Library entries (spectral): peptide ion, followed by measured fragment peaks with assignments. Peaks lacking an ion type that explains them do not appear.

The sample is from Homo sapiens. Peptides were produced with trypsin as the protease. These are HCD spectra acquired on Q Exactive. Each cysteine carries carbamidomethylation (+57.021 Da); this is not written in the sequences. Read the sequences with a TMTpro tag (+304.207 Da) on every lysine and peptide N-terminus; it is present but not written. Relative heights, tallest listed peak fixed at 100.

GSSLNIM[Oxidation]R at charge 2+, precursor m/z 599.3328
1) 112.087 (int. 6) [immonium R-NH3]
2) 157.109 (int. 3) [y(1)-H2O]
3) 158.092 (int. 7) [y(1)-NH3]
4) 175.119 (int. 39) [y(1)]
5) 258.156 (int. 6) [y(2)-CH4SO]
6) 305.214 (int. 4) [tag ion]
7) 362.236 (int. 3) [b(1)]
8) 371.240 (int. 3) [y(3)-CH4SO]
9) 449.267 (int. 4) [b(2)]
10) 518.291 (int. 4) [b(3)-H2O]
11) 536.300 (int. 18) [b(3)]
12) 567.334 (int. 100) [prec-CH4SO^2]
13) 621.390 (int. 6) [a(4)]
14) 649.384 (int. 19) [b(4)]
15) 685.401 (int. 4) [y(6)-CH4SO]
16) 735.434 (int. 8) [a(5)]
17) 763.427 (int. 38) [b(5)]
18) 772.429 (int. 3) [y(7)-CH4SO]
19) 848.516 (int. 20) [a(6)]
20) 876.513 (int. 7) [b(6)]
21) 1005.542 (int. 4) [b(7)-H2O]
Confidence: 99%

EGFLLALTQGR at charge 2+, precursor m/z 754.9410
1) 101.071 (int. 15) [immonium Q]
2) 112.087 (int. 23) [immonium R-NH3]
3) 120.081 (int. 13) [immonium F]
4) 158.092 (int. 23) [y(1)-NH3]
5) 175.119 (int. 58) [y(1)]
6) 232.140 (int. 15) [y(2)]
7) 287.135 (int. 12) [internal TQG]
8) 298.211 (int. 13) [internal LLA]
9) 305.214 (int. 20) [tag ion]
10) 318.181 (int. 16) [internal GFL]
11) 343.173 (int. 15) [y(3)-NH3]
12) 360.199 (int. 23) [y(3)]
13) 406.262 (int. 23) [a(1)]
14) 434.257 (int. 50) [b(1)]
15) 444.220 (int. 14) [y(4)-NH3]
16) 461.247 (int. 29) [y(4)]
17) 491.279 (int. 22) [b(2)]
18) 574.331 (int. 26) [y(5)]
19) 610.350 (int. 24) [a(3)]
20) 638.346 (int. 59) [b(3)]
21) 645.368 (int. 39) [y(6)]
22) 723.437 (int. 19) [a(4)]
23) 751.429 (int. 98) [b(4)]
24) 758.453 (int. 38) [y(7)]
25) 864.514 (int. 58) [b(5)]
26) 871.534 (int. 18) [y(8)]
27) 935.552 (int. 54) [b(6)]
28) 1018.602 (int. 16) [y(9)]
29) 1048.631 (int. 10) [b(7)]
30) 1075.625 (int. 100) [y(10)]
Confidence: 99%

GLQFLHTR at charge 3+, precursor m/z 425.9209
1) 101.071 (int. 29) [immonium Q]
2) 110.071 (int. 75) [immonium H]
3) 112.087 (int. 12) [immonium R-NH3]
4) 120.081 (int. 88) [immonium F]
5) 157.108 (int. 4) [y(1)-H2O]
6) 158.092 (int. 12) [y(1)-NH3]
7) 175.119 (int. 60) [y(1)]
8) 198.111 (int. 9) [y(3)-H2O^2]
9) 207.116 (int. 18) [y(3)^2]
10) 221.103 (int. 5) [internal HT-H2O]
11) 223.155 (int. 3) [internal LH-CO]
12) 239.114 (int. 14) [internal HT]
13) 251.150 (int. 14) [internal LH]
14) 259.139 (int. 5) [y(2)-NH3]
15) 276.166 (int. 24) [y(2)]
16) 305.214 (int. 19) [tag ion]
17) 334.241 (int. 8) [a(1)]
18) 362.235 (int. 100) [b(1)]
19) 395.215 (int. 5) [y(3)-H2O]
20) 396.198 (int. 12) [y(3)-NH3]
21) 398.219 (int. 5) [internal FLH]
22) 413.225 (int. 50) [y(3)]
23) 447.325 (int. 31) [a(2)]
24) 475.319 (int. 64) [b(2)]
25) 509.283 (int. 3) [y(4)-NH3]
26) 526.309 (int. 31) [y(4)]
27) 575.384 (int. 7) [a(3)]
28) 603.378 (int. 40) [b(3)]
29) 656.351 (int. 4) [y(5)-NH3]
30) 673.377 (int. 26) [y(5)]
31) 722.452 (int. 7) [a(4)]
32) 750.446 (int. 8) [b(4)]
33) 784.409 (int. 12) [y(6)-NH3]
34) 801.433 (int. 7) [y(6)]
Confidence: 99%